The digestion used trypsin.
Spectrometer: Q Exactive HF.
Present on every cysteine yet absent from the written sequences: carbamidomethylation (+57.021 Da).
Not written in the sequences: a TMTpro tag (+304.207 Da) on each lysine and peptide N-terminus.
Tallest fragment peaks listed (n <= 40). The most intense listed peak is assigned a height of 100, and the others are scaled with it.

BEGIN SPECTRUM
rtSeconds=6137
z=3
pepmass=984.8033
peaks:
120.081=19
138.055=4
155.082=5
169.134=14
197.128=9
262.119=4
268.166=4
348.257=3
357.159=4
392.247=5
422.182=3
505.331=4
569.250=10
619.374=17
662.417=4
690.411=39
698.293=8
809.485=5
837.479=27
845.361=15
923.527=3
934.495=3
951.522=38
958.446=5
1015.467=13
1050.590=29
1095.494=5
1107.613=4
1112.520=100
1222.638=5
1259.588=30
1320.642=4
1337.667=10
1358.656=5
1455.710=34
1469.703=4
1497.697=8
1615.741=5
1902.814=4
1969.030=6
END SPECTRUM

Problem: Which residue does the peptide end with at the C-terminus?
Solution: Arginine, written R.

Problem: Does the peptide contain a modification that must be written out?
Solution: No modifications to list.

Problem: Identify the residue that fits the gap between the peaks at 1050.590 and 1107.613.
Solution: The distance between the peaks is 57.023, which fits the residue mass of glycine (G), 57.021.

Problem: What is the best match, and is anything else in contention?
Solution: SLNAFNVGDDCPVFPGLFEFCSR (firm, 99%)

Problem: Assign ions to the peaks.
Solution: F immonium at 120.08; internal-PG at 155.08; internal-PV-CO at 169.13; internal-PV at 197.13; internal-FN at 262.12; internal-PGL at 268.17; internal-CPV at 357.16; b1 at 392.25; y3 at 422.18; b2 at 505.33; y4 at 569.25; b3 at 619.37; a4 at 662.42; b4 at 690.41; y5 at 698.29; a5 at 809.49; b5 at 837.48; y6 at 845.36; a6 at 923.53; b6-NH3 at 934.50; b6 at 951.52; y7 at 958.45; y8 at 1015.47; b7 at 1050.59; y9-NH3 at 1095.49; b8 at 1107.61; y9 at 1112.52; b9 at 1222.64; y10 at 1259.59; b10-NH3 at 1320.64; b10 at 1337.67; y11 at 1358.66; y12 at 1455.71; a11 at 1469.70; b11 at 1497.70; y13 at 1615.74; y16 at 1902.81

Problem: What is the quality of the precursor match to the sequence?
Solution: Referenced to the computed m/z of 984.8042, the error is -0.9 ppm.